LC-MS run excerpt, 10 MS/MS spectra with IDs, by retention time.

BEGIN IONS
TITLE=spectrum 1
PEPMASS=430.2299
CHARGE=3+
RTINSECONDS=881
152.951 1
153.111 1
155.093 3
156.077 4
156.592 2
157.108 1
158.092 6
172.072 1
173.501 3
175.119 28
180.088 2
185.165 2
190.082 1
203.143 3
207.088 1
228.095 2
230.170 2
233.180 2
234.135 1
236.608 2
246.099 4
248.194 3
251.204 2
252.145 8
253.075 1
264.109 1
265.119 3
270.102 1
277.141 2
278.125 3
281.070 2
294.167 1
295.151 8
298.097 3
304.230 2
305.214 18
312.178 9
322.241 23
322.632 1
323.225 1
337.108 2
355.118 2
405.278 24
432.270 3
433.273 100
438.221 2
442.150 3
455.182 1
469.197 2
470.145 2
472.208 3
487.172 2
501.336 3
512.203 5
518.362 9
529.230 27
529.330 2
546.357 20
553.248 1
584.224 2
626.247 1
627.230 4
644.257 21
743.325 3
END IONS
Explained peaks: y1 +R (175.119); y2 +H (312.178); y2(2+) (156.592); y3 +C(cam) (472.208); y3(2+) (236.608); y4 +G (529.230); y4(2+) (265.119); y5 +D (644.257); y5(2+) (322.632); y6 +V (743.325); b1 +(tmtpro)-Q (433.273); b2 +L (546.357); y1-H2O (157.108); y1-NH3 (158.092); y2-H2O (294.167); y2-NH3 (295.151); y3-NH3 (455.182); y3-NH3(2+) (228.095); y4-NH3 (512.203); y5-H2O (626.247); y5-NH3 (627.230); b2-NH3 (529.330); a1 (405.278); a2 (518.362); int(C(cam)H-CO) (270.102); int(C(cam)H) (298.097); int(GC(cam)H) (355.118); int(DGC(cam)H) (470.145); tag ion (305.214)
ID: (tmtpro)-QLVDGC(cam)HR
Reliability: 99%
Chemical formula: C47[13C]7H90N16[15N]2O16S | Calculated mass: 1287.6678 Da | Measured neutral mass: 1287.668 Da

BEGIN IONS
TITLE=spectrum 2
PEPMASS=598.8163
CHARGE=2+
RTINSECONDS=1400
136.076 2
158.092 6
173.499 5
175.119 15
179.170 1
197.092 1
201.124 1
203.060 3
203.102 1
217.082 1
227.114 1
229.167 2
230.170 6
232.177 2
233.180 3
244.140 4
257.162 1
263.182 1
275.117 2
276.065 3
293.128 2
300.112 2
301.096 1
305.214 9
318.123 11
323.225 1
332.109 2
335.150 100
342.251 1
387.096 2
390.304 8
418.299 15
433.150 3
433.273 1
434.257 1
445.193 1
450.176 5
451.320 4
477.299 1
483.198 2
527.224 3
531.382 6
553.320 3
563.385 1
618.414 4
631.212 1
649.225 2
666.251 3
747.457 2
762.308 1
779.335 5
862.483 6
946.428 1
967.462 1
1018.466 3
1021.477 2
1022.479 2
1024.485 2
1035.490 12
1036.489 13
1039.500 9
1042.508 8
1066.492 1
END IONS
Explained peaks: y1 +R (175.119); y2 +C(cam) (335.150); y3 +D (450.176); y5 +SE (666.251); y6 +I (779.335); b1 +(tmtpro)-I (418.299); b2 +I (531.382); b3 +S (618.414); b4 +E (747.457); b5 +D (862.483); y1-NH3 (158.092); y2-NH3 (318.123); y3-NH3 (433.150); y5-NH3 (649.225); y6-NH3 (762.308); a1 (390.304); int(IS) (201.124); int(SE) (217.082); int(DC(cam)) (276.065); int(SED) (332.109); int(ISED) (445.193); tag ion (305.214)
ID: (tmtpro)-IISEDC(cam)R
Reliability: 99%
Chemical formula: C43[13C]7H86N12[15N]2O17S | Calculated mass: 1195.6192 Da | Measured neutral mass: 1195.618 Da

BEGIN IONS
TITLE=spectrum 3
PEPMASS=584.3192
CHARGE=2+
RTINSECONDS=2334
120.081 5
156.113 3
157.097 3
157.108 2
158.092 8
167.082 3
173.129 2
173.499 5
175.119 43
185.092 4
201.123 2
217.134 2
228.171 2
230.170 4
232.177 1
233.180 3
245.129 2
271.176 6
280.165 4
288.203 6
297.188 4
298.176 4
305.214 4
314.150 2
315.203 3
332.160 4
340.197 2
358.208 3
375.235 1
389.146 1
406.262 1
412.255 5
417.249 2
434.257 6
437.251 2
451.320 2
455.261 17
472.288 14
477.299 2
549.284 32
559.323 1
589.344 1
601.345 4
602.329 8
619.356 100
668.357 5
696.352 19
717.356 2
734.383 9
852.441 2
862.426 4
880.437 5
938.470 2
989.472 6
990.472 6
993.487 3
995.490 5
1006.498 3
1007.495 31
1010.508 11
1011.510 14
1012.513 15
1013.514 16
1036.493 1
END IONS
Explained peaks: y1 +R (175.119); y2 +L (288.203); y3 +S (375.235); y4 +P (472.288); y5 +F (619.356); y6 +D (734.383); b1 +(tmtpro)-E (434.257); b2 +D (549.284); b3 +F (696.352); b5 +PS (880.437); y1-H2O (157.108); y1-NH3 (158.092); y2-NH3 (271.176); y3-NH3 (358.208); y4-NH3 (455.261); y5-H2O (601.345); y5-NH3 (602.329); y6-NH3 (717.356); b5-H2O (862.426); a1 (406.262); a3 (668.357); a5 (852.441); int(PS-CO) (157.097); int(PS-H2O) (167.082); int(SL-CO) (173.129); int(PS) (185.092); int(SL) (201.123); int(FP-CO) (217.134); int(FP) (245.129); int(PSL-H2O) (280.165); int(PSL) (298.176); int(FPS-H2O) (314.150); int(FPS) (332.160); immonium F (120.081); tag ion (305.214)
ID: (tmtpro)-EDFPSLR
Reliability: 99%
Chemical formula: C46[13C]7H83N11[15N]2O16 | Calculated mass: 1166.6256 Da | Measured neutral mass: 1166.624 Da

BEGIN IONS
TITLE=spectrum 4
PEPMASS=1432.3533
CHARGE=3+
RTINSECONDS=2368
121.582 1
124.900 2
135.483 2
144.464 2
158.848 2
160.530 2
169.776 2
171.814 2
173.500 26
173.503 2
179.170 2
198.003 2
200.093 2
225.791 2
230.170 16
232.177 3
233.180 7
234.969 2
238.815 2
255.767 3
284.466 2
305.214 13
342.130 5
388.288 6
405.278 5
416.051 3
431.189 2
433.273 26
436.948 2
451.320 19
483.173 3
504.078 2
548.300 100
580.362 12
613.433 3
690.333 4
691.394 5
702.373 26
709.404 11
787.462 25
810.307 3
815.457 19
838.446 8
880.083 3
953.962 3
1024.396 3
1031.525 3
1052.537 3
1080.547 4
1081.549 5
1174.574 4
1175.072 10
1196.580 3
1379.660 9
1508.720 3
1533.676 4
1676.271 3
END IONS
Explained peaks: y1 +K(tmtpro) (451.320); y2 +E (580.362); y3 +E (709.404); y4 +E (838.446); y6 +NQ (1080.547); y9 +PSD (1379.660); y9(2+) (690.333); b1 +(tmtpro)-Q (433.273); b2 +D (548.300); b4 +PG (702.373); b5 +I (815.457); b13(2+) (1052.537); b15(2+) +ED (1174.574); y3-H2O (691.394); a1 (405.278); a5 (787.462); int(EDP) (342.130); int(PNEEK(tmtpro)E) (1031.525); tag ion (305.214); y6 13C (1081.549); b15(2+) 13C (1175.072)
ID: (tmtpro)-QDPGIPNEEK(tmtpro)EEEEDPEDVGAPSDNQEEEK(tmtpro)
Reliability: 90%
Chemical formula: C161[13C]21H283N39[15N]6O73 | Calculated mass: 4294.0342 Da | Measured neutral mass: 4294.038 Da

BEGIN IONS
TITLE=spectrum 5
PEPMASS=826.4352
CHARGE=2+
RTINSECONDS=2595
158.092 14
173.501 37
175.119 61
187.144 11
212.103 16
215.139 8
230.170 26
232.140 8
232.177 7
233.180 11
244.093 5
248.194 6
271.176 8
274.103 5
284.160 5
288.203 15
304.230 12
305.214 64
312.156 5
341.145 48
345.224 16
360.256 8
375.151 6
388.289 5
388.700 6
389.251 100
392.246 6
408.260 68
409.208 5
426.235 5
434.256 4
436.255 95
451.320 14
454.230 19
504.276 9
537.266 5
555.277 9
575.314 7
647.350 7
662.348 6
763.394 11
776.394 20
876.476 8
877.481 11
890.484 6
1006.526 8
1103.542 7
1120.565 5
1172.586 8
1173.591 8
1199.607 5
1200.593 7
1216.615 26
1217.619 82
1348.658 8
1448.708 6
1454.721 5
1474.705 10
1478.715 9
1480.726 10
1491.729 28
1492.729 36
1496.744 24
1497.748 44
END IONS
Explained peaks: y1 +R (175.119); y2 +I (288.203); y3 +T (389.251); y4 +D (504.276); y5 +A (575.314); y6 +S (662.348); y7 +T (763.394); y8 +I (876.476); y11 +PNE (1216.615); b1 +(tmtpro)-M (436.255); b3 +PN (647.350); b4 +E (776.394); y1-NH3 (158.092); y2-NH3 (271.176); a1 (408.260); int(SAD) (274.103); int(PNE) (341.145); int(TSAD) (375.151); int(PNEI) (454.230); int(PNEIT) (555.277); tag ion (305.214)
ID: (tmtpro)-MPNEITSADTIR
Reliability: 99%
Chemical formula: C63[13C]7H119N17[15N]2O24S | Calculated mass: 1650.8572 Da | Measured neutral mass: 1650.856 Da

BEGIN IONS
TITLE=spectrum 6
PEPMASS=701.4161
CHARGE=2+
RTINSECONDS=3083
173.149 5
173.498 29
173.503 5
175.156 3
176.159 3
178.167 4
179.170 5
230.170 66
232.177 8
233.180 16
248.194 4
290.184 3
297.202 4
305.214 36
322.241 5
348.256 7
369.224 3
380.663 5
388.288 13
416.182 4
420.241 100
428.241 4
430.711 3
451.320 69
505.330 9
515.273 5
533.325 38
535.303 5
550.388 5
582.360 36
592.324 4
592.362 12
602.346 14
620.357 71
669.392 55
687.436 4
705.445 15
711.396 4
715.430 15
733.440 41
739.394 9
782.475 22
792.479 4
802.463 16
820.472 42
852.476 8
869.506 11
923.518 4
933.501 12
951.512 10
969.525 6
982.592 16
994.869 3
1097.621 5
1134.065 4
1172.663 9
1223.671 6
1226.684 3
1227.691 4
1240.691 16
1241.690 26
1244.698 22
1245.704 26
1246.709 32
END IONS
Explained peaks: y1 +K(tmtpro) (451.320); y2 +M (582.360); y3 +S (669.392); y4 +L (782.475); y5 +S (869.506); y6 +L (982.592); b1 +(tmtpro)-D (420.241); b2 +L (533.325); b3 +S (620.357); b4 +L (733.440); b5 +S (820.472); b6 +M (951.512); y5-NH3 (852.476); b3-H2O (602.346); b4-H2O (715.430); b5-H2O (802.463); b6-H2O (933.501); a2 (505.330); a3 (592.362); a4 (705.445); a5 (792.479); a6 (923.518); tag ion (305.214)
ID: (tmtpro)-DLSLSMK(tmtpro)
Reliability: 99%
Chemical formula: C49[13C]14H110N10[15N]4O18S | Calculated mass: 1400.8194 Da | Measured neutral mass: 1400.818 Da

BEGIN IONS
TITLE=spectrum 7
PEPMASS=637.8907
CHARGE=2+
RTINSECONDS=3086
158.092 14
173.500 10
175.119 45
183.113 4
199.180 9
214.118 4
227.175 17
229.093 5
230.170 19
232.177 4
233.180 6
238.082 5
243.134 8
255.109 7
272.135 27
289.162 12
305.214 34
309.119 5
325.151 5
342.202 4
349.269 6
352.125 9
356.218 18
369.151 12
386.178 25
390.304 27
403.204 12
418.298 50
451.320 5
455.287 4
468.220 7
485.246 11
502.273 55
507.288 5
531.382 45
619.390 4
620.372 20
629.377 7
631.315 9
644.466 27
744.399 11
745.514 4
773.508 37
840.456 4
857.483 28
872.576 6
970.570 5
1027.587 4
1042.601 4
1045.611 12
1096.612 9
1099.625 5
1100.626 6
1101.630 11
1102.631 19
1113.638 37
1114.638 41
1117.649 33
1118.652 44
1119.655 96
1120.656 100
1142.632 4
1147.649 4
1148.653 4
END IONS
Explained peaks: y1 +R (175.119); y2 +N (289.162); y3 +N (403.204); y4 +V (502.273); y5 +E (631.315); y6 +L (744.399); y7 +L (857.483); b1 +(tmtpro)-I (418.298); b2 +L (531.382); b3 +L (644.466); b4 +E (773.508); b5 +V (872.576); y1-NH3 (158.092); y2-NH3 (272.135); y3-NH3 (386.178); y4-NH3 (485.246); y7-NH3 (840.456); a1 (390.304); a4 (745.514); precursor-NH3(2+) (629.377); int(LL-CO) (199.180); int(VN) (214.118); int(LL) (227.175); int(NN) (229.093); int(LE) (243.134); int(LEV) (342.202); int(LLE) (356.218); int(LLEV) (455.287); tag ion (305.214)
ID: (tmtpro)-ILLEVNNR
Reliability: 99%
Chemical formula: C50[13C]7H100N14[15N]2O16 | Calculated mass: 1273.7679 Da | Measured neutral mass: 1273.767 Da

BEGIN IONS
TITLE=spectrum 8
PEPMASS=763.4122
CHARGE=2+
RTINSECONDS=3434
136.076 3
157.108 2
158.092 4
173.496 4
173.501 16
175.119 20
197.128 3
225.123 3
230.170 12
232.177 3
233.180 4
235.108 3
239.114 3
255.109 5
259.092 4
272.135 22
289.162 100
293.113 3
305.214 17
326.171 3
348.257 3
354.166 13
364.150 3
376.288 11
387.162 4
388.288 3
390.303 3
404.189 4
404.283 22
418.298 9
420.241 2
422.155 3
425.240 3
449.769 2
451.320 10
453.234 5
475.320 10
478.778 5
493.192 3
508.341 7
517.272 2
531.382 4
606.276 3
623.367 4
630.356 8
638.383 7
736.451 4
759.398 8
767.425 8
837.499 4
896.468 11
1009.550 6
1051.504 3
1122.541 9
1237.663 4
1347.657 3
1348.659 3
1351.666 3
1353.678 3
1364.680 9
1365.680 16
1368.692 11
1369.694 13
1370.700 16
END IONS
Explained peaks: y1 +R (175.119); y2 +N (289.162); y3 +D (404.189); y4 +L (517.272); y5 +L (630.356); y6 +E (759.398); y8 +YE (1051.504); y9 +A (1122.541); b1 +(tmtpro)-V (404.283); b2 +A (475.320); b3 +Y (638.383); b4 +E (767.425); b5 +E (896.468); b6 +L (1009.550); b8 +LD (1237.663); y1-H2O (157.108); y1-NH3 (158.092); y2-NH3 (272.135); y3-NH3 (387.162); a1 (376.288); int(AY) (235.108); int(EE) (259.092); int(YE) (293.113); int(AYE) (364.150); int(YEE) (422.155); int(AYEE) (493.192); immonium Y (136.076); tag ion (305.214)
ID: (tmtpro)-VAYEELLDNR
Reliability: 99%
Chemical formula: C61[13C]7H109N15[15N]2O22 | Calculated mass: 1524.8109 Da | Measured neutral mass: 1524.810 Da

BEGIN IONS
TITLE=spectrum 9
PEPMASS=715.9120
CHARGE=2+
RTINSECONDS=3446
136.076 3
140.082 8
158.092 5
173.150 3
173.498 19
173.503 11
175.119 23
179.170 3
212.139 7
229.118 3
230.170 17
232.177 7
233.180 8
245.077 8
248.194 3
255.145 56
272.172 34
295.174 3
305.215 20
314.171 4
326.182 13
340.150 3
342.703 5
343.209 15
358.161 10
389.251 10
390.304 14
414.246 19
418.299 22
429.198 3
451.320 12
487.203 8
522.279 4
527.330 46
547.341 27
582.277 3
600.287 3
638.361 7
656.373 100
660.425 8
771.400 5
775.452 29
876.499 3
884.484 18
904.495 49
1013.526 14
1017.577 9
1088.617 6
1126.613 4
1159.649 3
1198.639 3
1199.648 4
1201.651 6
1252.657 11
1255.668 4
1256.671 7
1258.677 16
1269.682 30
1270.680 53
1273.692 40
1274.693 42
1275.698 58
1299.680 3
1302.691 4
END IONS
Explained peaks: y1 +R (175.119); y2 +P (272.172); y3 +A (343.209); y4 +A (414.246); y5 +I (527.330); y6 +E (656.373); y7 +D (771.400); y8 +I (884.484); y9 +E (1013.526); b1 +(tmtpro)-L (418.299); b2 +E (547.341); b3 +I (660.425); b4 +D (775.452); b5 +E (904.495); b6 +I (1017.577); b7 +A (1088.617); b8 +A (1159.649); y1-NH3 (158.092); y2-NH3 (255.145); y3-NH3 (326.182); y6-H2O (638.361); a1 (390.304); a5 (876.499); int(ID) (229.118); int(DE) (245.077); int(EIA) (314.171); int(EID-H2O) (340.150); int(EID) (358.161); int(DEIA) (429.198); int(EIDE) (487.203); tag ion (305.215)
ID: (tmtpro)-LEIDEIAAPR
Reliability: 99%
Chemical formula: C57[13C]7H108N14[15N]2O20 | Calculated mass: 1429.8101 Da | Measured neutral mass: 1429.809 Da

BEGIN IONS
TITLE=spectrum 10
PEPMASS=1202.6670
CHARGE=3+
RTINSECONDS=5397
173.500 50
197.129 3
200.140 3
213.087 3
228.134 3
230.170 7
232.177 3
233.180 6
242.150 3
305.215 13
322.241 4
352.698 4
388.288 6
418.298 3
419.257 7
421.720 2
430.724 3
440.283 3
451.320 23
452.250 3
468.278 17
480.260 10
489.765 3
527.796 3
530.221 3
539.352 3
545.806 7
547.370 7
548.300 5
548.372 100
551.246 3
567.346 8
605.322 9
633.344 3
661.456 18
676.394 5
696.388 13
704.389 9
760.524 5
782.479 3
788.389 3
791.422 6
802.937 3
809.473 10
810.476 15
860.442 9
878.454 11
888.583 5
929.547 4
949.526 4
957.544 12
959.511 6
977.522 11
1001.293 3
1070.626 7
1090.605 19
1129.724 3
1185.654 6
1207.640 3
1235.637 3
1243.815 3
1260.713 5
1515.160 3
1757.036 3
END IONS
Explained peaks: y1 +K(tmtpro) (451.320); y2 +P (548.372); y3 +L (661.456); y4 +V (760.524); y5 +Q (888.583); y8 +GAI (1129.724); b1 +(tmtpro)-N (419.257); b2 +E (548.300); b3 +G (605.322); b4 +V (704.389); b5 +S (791.422); b6 +S (878.454); b7 +V (977.522); b8 +L (1090.605); b10 +LG (1260.713); b6-H2O (860.442); b7-H2O (959.511); a4 (676.394); a7 (949.526); int(NI-CO) (200.140); int(NI) (228.134); int(QL) (242.150); tag ion (305.215)
ID: (tmtpro)-NEGVSSVLLGASNAEQLM(ox)ENIGAIQVLPK(tmtpro)
Reliability: 99%
Chemical formula: C144[13C]14H267N37[15N]4O51S | Calculated mass: 3604.9631 Da | Measured neutral mass: 3604.979 Da

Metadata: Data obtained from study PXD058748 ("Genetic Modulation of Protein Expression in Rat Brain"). The sample is from Rattus norvegicus. Sample conditions: material: whole brain. Digestion: trypsin. Fragment spectra were generated by HCD and measured on Orbitrap Fusion.